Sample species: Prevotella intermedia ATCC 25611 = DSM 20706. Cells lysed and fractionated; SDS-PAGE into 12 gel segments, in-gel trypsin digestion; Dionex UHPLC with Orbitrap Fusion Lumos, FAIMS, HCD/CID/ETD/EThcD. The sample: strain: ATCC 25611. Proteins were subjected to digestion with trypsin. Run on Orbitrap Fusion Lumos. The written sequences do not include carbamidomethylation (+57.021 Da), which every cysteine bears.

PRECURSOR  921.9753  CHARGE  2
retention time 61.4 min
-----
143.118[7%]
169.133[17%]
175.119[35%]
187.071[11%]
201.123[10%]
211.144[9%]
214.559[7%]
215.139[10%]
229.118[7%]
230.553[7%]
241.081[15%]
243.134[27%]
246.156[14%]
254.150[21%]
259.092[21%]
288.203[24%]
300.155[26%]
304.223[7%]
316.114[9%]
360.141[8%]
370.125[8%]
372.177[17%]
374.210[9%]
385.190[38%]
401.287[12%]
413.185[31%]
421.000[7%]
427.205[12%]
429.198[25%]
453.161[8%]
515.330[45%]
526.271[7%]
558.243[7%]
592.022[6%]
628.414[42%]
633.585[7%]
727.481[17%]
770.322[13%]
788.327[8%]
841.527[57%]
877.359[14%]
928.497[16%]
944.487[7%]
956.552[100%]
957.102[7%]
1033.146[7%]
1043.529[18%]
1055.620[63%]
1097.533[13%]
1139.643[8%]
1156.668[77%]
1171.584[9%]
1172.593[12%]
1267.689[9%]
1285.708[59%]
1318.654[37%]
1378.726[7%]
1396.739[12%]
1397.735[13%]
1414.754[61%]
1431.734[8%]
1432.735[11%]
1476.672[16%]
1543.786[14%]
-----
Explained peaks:
ion	m/z
y(1)	175.119
y(2)	288.203
y(3)	401.287
y(4)	515.330
y(5)	628.414
y(6)	727.481
y(7)	841.527
y(8)	956.552
y(9)	1055.620
y(10)	1156.668
y(11)	1285.708
y(12)	1414.754
y(13)	1543.786
b(2)	187.071
b(3)	300.155
b(4)	429.198
b(5)	558.243
b(7)	788.327
y(10)-NH3	1139.643
y(11)-H2O	1267.689
y(12)-H2O	1396.739
y(12)-NH3	1397.735
b(7)-H2O	770.322
internal TV	201.123
internal LE-CO	215.139
internal DL	229.118
internal EE-H2O	241.081
internal LE	243.134
internal EE	259.092
internal EET	360.141
internal LEE	372.177
Proposed peptide: ADLEEETVDNVLNILR
Probability: 99%
Mods: none | Monoisotopic mass: 1841.9371 Da | Mass error: -0.6 ppm | Matched intensity: 67% | Source protein: Transcription termination/antitermination protein NusA (nusA, A0A0H5AZ70) | Neutral mass: 1841.936 Da | Residues the ladder does not order: A1-D2